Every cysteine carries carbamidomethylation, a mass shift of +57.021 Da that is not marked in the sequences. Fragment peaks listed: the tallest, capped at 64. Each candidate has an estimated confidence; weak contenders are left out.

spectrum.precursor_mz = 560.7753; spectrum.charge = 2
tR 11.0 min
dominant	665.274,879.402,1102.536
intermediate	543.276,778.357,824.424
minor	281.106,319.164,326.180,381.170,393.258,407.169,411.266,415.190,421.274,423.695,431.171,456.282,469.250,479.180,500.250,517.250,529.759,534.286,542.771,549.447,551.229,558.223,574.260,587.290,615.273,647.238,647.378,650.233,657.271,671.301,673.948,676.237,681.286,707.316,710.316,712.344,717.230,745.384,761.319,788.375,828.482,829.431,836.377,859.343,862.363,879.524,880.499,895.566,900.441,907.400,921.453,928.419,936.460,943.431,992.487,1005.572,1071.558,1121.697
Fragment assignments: {"381.17": "y(6)-NH3++", "456.28": "b(4)", "551.23": "y(4)", "665.27": "y(5)", "712.34": "b(6)-H2O", "761.32": "y(6)-NH3", "778.36": "y(6)", "862.36": "y(7)-NH3", "879.40": "y(7)", "928.42": "b(8)-H2O", "992.49": "y(8)"}
Proposed sequence: QITINCSER
Chance of being right: 0.99
Other contenders: -
Calculated mass: 1119.5343 Da
Mass error: +1.6 ppm
Intensity explained: 47%
Backbone bonds with an ion: 5 of 8
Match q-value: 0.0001

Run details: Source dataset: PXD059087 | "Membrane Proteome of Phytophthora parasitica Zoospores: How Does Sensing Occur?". The sample was prepared from Phytophthora nicotianae. Sample details: material: zoospore flagella membrane fraction; time: zoospore stage; medium: V8 liquid medium, then 2% water agar for 7 days, zoospores released in water; extract: membrane-enriched (Mem-PER), SDS-PAGE gel band in-gel tryptic digest. Enzyme used for proteolysis: trypsin. The measurements were made on timsTOF Pro.